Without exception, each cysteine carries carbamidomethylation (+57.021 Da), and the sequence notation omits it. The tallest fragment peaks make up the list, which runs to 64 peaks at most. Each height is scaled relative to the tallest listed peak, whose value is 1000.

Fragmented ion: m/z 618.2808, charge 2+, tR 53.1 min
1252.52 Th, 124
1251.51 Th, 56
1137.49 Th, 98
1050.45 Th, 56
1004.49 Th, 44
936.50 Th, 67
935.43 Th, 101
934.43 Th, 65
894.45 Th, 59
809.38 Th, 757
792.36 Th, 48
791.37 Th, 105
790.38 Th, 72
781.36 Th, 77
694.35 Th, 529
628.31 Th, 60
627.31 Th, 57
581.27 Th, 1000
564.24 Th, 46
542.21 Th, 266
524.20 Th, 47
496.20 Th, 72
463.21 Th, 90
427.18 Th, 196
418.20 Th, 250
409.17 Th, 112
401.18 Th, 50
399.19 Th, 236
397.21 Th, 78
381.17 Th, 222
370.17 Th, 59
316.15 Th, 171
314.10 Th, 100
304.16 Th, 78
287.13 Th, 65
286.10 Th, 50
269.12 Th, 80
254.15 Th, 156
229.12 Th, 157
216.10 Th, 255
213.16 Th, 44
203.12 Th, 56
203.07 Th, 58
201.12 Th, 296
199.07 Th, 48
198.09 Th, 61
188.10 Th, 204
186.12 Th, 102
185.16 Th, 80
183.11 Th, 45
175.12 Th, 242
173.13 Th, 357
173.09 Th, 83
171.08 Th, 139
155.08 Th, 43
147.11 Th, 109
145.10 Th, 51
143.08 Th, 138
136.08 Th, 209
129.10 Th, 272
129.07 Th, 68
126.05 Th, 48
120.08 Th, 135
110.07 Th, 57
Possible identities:
1) (pyro)-QDSLDIYNER (0.99)
PTMs: cyclisation to pyroglutamate on the N-terminus | Precursor mass error: +0.4 ppm | Explained intensity: 60% | Cleavages seen: 7 of 9 | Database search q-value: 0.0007 | Stretches of unproven order: Q1-S3
Identified fragments:
1252.52 Th, 124 [unknown]
1251.51 Th, 56 [unknown]
1137.49 Th, 98 [unknown]
1050.45 Th, 56 [unknown]
1004.49 Th, 44 [unknown]
936.50 Th, 67 [unknown]
935.43 Th, 101 [unknown]
934.43 Th, 65 [unknown]
894.45 Th, 59 [unknown]
809.38 Th, 757 [y6]
792.36 Th, 48 [y6-H2O M+1]
791.37 Th, 105 [y6-H2O]
790.38 Th, 72 [unknown]
781.36 Th, 77 [unknown]
694.35 Th, 529 [y5]
628.31 Th, 60 [unknown]
627.31 Th, 57 [unknown]
581.27 Th, 1000 [y4]
564.24 Th, 46 [y4-NH3]
542.21 Th, 266 [b5]
524.20 Th, 47 [b5-H2O]
496.20 Th, 72 [unknown]
463.21 Th, 90 [unknown]
427.18 Th, 196 [b4]
418.20 Th, 250 [y3]
409.17 Th, 112 [b4-H2O]
401.18 Th, 50 [y3-NH3]
399.19 Th, 236 [a4]
397.21 Th, 78 [unknown]
381.17 Th, 222 [unknown]
370.17 Th, 59 [unknown]
316.15 Th, 171 [int(DSL)]
314.10 Th, 100 [b3]
304.16 Th, 78 [y2]
287.13 Th, 65 [y2-NH3]
286.10 Th, 50 [a3]
269.12 Th, 80 [unknown]
254.15 Th, 156 [unknown]
229.12 Th, 157 [int(LD)]
216.10 Th, 255 [unknown]
213.16 Th, 44 [unknown]
203.12 Th, 56 [unknown]
203.07 Th, 58 [int(DS)]
201.12 Th, 296 [int(SL)]
199.07 Th, 48 [a2]
198.09 Th, 61 [unknown]
188.10 Th, 204 [unknown]
186.12 Th, 102 [unknown]
185.16 Th, 80 [unknown]
183.11 Th, 45 [int(SL-H2O)]
175.12 Th, 242 [y1]
173.13 Th, 357 [int(SL-CO)]
173.09 Th, 83 [unknown]
171.08 Th, 139 [unknown]
155.08 Th, 43 [unknown]
147.11 Th, 109 [unknown]
145.10 Th, 51 [unknown]
143.08 Th, 138 [unknown]
136.08 Th, 209 [imm. Y]
129.10 Th, 272 [unknown]
129.07 Th, 68 [unknown]
126.05 Th, 48 [unknown]
120.08 Th, 135 [unknown]
110.07 Th, 57 [unknown]

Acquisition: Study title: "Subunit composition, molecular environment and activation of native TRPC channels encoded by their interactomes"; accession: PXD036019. Species listed for the study: Mus musculus and Rattus norvegicus. Experimental condition: material: brain plasma membrane-enriched fraction; genotype: TRPC1 knockout; treatment: affinity purification with anti-TRPC1 antibodies (1A+1B); extract: solubilised in ComplexioLyte CL-91. enzyme=trypsin.